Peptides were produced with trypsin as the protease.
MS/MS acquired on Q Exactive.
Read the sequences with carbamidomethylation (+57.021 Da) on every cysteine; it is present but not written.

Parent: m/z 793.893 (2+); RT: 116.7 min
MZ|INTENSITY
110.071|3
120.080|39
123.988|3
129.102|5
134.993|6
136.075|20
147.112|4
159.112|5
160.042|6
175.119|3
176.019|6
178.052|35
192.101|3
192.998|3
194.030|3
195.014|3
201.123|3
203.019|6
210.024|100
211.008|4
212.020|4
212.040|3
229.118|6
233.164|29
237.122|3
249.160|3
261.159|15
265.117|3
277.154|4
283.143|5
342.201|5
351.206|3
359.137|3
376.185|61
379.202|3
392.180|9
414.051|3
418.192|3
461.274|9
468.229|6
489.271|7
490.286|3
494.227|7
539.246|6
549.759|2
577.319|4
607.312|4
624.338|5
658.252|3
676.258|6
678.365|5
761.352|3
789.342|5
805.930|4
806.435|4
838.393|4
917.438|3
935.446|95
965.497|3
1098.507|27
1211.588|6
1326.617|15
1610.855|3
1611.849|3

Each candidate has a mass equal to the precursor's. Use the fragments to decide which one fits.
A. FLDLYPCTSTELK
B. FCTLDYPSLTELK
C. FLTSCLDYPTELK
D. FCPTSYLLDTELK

A - FLDLYPCTSTELK. Match counts for b and y ions: 14 for A, 2 for B, 4 for C and 2 for D.

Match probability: 99%
Fragment annotation: [(120.080, "immonium F"), (129.102, "y1-H2O"), (136.075, "immonium Y"), (147.112, "y1"), (201.123, "int. LD-CO"), (229.118, "int. LD"), (233.164, "a2"), (249.160, "int. LY-CO"), (261.159, "b2"), (277.154, "int. LY"), (342.201, "int. LDL"), (359.137, "int. PCT"), (376.185, "b3"), (392.180, "int. DLY"), (461.274, "a4"), (468.229, "y8^2"), (489.271, "b4"), (490.286, "y4"), (549.759, "y9^2"), (577.319, "y5"), (676.258, "int. PCTSTE"), (678.365, "y6"), (838.393, "y7"), (917.438, "y8-H2O"), (935.446, "y8"), (1098.507, "y9"), (1211.588, "y10"), (1326.617, "y11")]